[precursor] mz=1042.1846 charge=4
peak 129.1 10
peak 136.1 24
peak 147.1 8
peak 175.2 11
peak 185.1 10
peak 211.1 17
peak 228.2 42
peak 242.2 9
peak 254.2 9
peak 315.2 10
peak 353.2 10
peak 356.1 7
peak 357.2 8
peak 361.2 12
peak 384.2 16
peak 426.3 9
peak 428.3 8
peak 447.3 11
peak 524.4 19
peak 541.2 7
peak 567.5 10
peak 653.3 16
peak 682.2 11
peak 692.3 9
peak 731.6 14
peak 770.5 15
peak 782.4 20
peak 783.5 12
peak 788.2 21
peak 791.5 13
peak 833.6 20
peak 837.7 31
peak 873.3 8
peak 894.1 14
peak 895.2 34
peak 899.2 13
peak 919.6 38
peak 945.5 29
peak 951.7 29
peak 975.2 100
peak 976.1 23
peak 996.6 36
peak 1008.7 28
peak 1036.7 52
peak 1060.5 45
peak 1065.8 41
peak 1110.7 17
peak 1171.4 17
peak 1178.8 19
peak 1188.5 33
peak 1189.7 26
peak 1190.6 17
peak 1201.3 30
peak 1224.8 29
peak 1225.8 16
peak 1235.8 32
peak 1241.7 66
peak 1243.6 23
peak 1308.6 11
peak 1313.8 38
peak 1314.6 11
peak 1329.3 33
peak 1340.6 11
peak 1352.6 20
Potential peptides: {"VQSEPQEESWYDCHRETTASFSDTYQDYEEYWR via the M+1 peak": 0.85}
Mods: none; Formula: C182H246N46O66S; Calculated monoisotopic mass: 4163.7028 Da; Protein match: Probable ATP-dependent RNA helicase DDX20 (Ddx20, Q9JJY4); Taxon: Mus musculus
Assignments:
  1060.5 y7
  228.2 b2
  996.6 b9-H2O
  1188.5 y8
  837.7 b21 3+
  945.5 y6
  1189.7 y8 M+1
  136.1 immonium Y
  782.4 y5
  524.4 y3
  211.1 b2-NH3
  653.3 y4
  791.5 b13 2+
  783.5 y5 M+1
  361.2 y2
  175.2 y1
  315.2 b3
  426.3 b4-H2O
  541.2 b5

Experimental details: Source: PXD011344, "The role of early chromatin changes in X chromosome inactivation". The sample material stems from Mus musculus. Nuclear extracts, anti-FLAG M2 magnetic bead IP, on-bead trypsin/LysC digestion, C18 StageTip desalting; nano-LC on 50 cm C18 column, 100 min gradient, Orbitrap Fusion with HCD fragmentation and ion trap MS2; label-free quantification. Sample conditions: strain: TX1072 female embryonic stem cell line or derived clone; material: embryonic stem cell nuclear extract; extract: anti-FLAG immunoprecipitation, on-bead digest. Proteins were subjected to digestion with trypsin. Instrument used: Orbitrap Fusion. Fragmentation used: HCD. Fragments were measured at unit resolution, so match them within 0.5 m/z.